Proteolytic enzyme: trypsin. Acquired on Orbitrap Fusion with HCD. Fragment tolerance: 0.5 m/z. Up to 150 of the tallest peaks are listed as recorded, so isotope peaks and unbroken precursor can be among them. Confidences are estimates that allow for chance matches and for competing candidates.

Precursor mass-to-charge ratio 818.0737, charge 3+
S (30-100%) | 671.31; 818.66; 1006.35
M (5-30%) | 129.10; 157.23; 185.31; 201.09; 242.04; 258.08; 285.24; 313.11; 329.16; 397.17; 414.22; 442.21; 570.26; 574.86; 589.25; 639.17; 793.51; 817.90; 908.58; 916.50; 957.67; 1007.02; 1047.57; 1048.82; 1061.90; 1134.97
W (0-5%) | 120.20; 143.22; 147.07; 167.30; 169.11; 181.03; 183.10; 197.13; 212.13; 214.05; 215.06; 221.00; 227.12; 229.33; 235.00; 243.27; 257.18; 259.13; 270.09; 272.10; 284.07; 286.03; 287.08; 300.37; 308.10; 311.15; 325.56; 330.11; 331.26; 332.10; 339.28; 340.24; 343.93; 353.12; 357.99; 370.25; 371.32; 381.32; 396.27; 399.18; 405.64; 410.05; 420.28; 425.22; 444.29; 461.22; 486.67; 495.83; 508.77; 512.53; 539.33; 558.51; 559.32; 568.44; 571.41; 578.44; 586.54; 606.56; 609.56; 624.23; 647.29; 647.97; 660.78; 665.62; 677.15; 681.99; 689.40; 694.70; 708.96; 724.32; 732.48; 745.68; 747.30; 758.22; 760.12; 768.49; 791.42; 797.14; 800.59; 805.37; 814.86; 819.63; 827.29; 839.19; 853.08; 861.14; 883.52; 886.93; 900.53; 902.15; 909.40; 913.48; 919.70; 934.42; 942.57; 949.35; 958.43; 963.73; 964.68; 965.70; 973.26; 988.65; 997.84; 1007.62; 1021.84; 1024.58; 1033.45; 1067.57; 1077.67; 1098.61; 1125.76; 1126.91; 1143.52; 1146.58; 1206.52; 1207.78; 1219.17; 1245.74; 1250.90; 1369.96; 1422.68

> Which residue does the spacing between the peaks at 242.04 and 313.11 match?
gap=71.07; residue=alanine (A); residue mass=71.04

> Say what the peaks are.
147.07  y1 +K
332.10  y3 +GQ
589.25  y5 +EK
1077.67  y9
1006.35  y17²⁺
671.31  y17³⁺
242.04  b3 +ALG
313.11  b4 +A
442.21  b5 +E
129.10  y1-H2O
258.08  y2-NH3
414.22  a5
157.23  a2 or b4²⁺
1061.90  y18-H2O²⁺ or y18-NH3²⁺

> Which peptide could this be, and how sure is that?
ALGAEPPEGFNYELFLDEKGQK, probability 99%